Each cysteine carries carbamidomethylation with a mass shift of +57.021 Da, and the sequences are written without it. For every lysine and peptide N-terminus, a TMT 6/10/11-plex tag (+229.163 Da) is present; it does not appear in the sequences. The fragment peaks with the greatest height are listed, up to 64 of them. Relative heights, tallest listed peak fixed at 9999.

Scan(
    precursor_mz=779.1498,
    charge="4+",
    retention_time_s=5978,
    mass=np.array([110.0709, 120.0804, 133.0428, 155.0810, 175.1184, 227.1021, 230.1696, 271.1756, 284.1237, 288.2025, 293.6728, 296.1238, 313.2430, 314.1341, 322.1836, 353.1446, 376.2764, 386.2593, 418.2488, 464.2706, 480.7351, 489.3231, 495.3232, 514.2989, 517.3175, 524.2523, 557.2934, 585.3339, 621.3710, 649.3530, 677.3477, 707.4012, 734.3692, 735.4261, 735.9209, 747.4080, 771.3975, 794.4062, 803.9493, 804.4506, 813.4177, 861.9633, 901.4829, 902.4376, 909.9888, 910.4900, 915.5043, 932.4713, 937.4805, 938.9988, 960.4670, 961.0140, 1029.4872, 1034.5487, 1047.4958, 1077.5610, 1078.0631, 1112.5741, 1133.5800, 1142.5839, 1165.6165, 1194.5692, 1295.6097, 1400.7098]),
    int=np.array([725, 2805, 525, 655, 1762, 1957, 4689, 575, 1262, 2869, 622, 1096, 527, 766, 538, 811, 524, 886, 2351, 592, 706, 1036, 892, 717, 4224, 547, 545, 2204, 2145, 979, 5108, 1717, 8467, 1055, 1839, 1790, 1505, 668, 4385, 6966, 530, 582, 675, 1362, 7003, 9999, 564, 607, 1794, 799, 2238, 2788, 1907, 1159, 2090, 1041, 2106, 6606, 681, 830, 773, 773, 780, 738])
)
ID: STVCGPESFTPDHKPLMGEAPELR
Confidence: 99%
Modified residues: only the fixed ones
Calculated mass: 3112.5727 Da
Intensity explained: 81%
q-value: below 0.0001
From protein: Sarcosine dehydrogenase (SARDH, A0ABI7VTS0)
Organism: Felis catus
Neutral mass: 3112.570 Da
Residues the ladder does not order: S1-T2, P6-E7, P11-D12, P15-L16, G18-E19, P21-E22
Identified fragments:
910.49 → y(14) 2+ isotope
734.37 → b(5)
909.99 → y(14) 2+
804.45 → int(PDHKP)
1112.57 → y(10)
677.35 → b(4)
230.17 → tag ion
803.95 → y(12) 2+
517.32 → b(3)
288.20 → y(2)
120.08 → imm(F)
418.25 → b(2)
960.47 → b(7)
585.33 → y(5)
1078.06 → y(17) 2+ isotope
1047.50 → b(8)
227.10 → int(PE)
1029.49 → b(8)-H2O
175.12 → y(1)
707.40 → int(PDHK)
771.40 → y(7)
902.44 → y(8)
284.12 → int(GPE)
296.12 → int(PES-H2O)
735.43 → y(11) 2+
1077.56 → y(17) 2+
489.32 → a(3)
649.35 → a(4)
495.32 → int(HK)
1295.61 → b(10)
1194.57 → b(9)
314.13 → int(PES)
110.07 → imm(H)
514.30 → y(4)
1133.58 → y(18)-NH3 2+
901.48 → y(14)-NH3 2+
155.08 → int(GP)
932.47 → a(7)
271.18 → y(2)-NH3
813.42 → b(6)-H2O
133.04 → imm(C(cam))

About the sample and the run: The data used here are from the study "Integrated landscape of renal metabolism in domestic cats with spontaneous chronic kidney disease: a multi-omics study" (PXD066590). Organism of origin: Felis catus. Sample conditions: material: kidney cortex. Protease used: trypsin. Note that the instrument was Orbitrap Fusion Lumos.